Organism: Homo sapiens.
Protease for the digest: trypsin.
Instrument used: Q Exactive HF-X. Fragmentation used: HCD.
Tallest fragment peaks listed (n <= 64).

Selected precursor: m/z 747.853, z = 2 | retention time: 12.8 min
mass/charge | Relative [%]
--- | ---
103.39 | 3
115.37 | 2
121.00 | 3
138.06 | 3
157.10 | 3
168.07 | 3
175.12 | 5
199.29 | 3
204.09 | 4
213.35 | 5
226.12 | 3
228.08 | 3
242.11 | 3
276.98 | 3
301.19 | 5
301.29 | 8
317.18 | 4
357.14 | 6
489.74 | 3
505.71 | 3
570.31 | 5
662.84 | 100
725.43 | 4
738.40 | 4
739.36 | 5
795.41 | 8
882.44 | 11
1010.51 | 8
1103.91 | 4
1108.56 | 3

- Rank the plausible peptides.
  PSGDQGASGPAGPSGPR, confident, 99%

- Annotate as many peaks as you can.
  [(157.10, "a2"), (175.12, "y1"), (226.12, "GPA internal"), (242.11, "b3"), (357.14, "b4"), (570.31, "y6"), (738.40, "y8"), (795.41, "y9"), (882.44, "y10"), (1010.51, "y12")]